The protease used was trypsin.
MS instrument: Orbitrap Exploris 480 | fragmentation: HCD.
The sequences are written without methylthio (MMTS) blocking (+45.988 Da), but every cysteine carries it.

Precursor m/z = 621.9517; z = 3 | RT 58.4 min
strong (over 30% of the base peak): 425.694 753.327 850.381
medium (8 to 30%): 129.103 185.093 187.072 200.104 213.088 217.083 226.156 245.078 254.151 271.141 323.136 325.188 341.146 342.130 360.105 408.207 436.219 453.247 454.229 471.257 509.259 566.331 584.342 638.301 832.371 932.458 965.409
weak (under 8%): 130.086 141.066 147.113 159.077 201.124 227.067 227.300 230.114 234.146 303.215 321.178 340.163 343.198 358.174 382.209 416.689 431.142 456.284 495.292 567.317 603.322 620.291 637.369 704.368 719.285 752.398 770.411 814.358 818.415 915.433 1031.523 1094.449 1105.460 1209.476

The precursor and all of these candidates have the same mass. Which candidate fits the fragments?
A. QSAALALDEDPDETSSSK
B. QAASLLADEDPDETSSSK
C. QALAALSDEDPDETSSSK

Answer: B

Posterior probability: 0.99
Fragment ions: 129.10 is y1-H2O+, 130.09 is y1-NH3+, 141.07 is internal AS-H2O, 147.11 is y1+, 159.08 is internal AS, 185.09 is internal DP-CO, 187.07 is internal AD, 200.10 is b2+, 201.12 is internal SL, 213.09 is internal DP, 217.08 is internal DE-CO, 227.07 is internal DE-H2O, 230.11 is internal AAS, 234.15 is y2+, 245.08 is internal DE, 271.14 is b3+, 321.18 is y3+, 340.16 is b4-H2O+, 341.15 is b4-NH3+, 342.13 is internal EDP, 343.20 is internal AASL, 358.17 is b4+, 360.11 is internal DED, 408.21 is y4+, 416.69 is y8-H2O++, 425.69 is y8++, 431.14 is internal ADED, 453.25 is b5-H2O+, 454.23 is b5-NH3+, 471.26 is b5+, 509.26 is y5+, 566.33 is b6-H2O+, 567.32 is b6-NH3+, 584.34 is b6+, 620.29 is y6-H2O+, 637.37 is b7-H2O+, 638.30 is y6+, 752.40 is b8-H2O+, 753.33 is y7+, 770.41 is b8+, 832.37 is y8-H2O+, 850.38 is y8+, 965.41 is y9+, 1094.45 is y10+, 1209.48 is y11+